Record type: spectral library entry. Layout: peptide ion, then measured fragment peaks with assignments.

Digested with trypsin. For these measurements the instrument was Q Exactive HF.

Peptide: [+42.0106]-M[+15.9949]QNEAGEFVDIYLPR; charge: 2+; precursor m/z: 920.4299
picco 129.102 int. 34;
picco 130.087 int. 7;
picco 133.086 int. 10;
picco 136.076 int. 35 [imm. Y];
picco 143.118 int. 8;
picco 147.113 int. 20;
picco 173.129 int. 23;
picco 175.119 int. 47 [y1];
picco 183.114 int. 10;
picco 183.149 int. 15;
picco 187.072 int. 8 [internal GE];
picco 190.054 int. 58 [b1];
picco 197.129 int. 8;
picco 199.181 int. 8;
picco 201.124 int. 24 [internal DI-CO];
picco 213.087 int. 31;
picco 215.115 int. 7 [internal QN-CO];
picco 226.083 int. 21 [internal NE-H2O];
picco 228.134 int. 7;
picco 229.118 int. 9 [internal DI];
picco 235.110 int. 6;
picco 242.150 int. 6;
picco 243.109 int. 25 [internal QN];
picco 244.094 int. 22 [internal NE];
picco 245.078 int. 6;
picco 255.147 int. 23 [y2-NH3];
picco 263.137 int. 6;
picco 272.172 int. 99 [y2];
picco 303.173 int. 6;
picco 312.157 int. 25;
picco 315.132 int. 8 [internal NEA];
picco 318.113 int. 11 [b2];
picco 354.139 int. 8 [internal QNE-H2O];
picco 355.127 int. 23;
picco 359.270 int. 6;
picco 372.155 int. 25 [internal QNE];
picco 385.257 int. 59 [y3];
picco 425.178 int. 6;
picco 426.165 int. 8;
picco 432.155 int. 23 [b3];
picco 497.199 int. 8 [b4-CH4SO];
picco 548.318 int. 56 [y4];
picco 561.197 int. 64 [b4];
picco 615.205 int. 6 [b5-NH3];
picco 618.243 int. 11;
picco 632.233 int. 8 [b5];
picco 661.406 int. 67 [y5];
picco 668.315 int. 6;
picco 689.257 int. 7 [b6];
picco 776.433 int. 51 [y6];
picco 816.899 int. 6 [y14-H2O^2];
picco 870.970 int. 8;
picco 871.459 int. 8;
picco 875.499 int. 34 [y7];
picco 1022.567 int. 60 [y8];
picco 1023.585 int. 18;
picco 1151.620 int. 10 [y9];
picco 1180.547 int. 9;
picco 1208.630 int. 100 [y10];
picco 1279.670 int. 86 [y11];
picco 1408.719 int. 27 [y12];
picco 1415.770 int. 10;
picco 1522.753 int. 9 [y13];
picco 1633.774 int. 8 [y14-NH3]
Est. probability: 0.99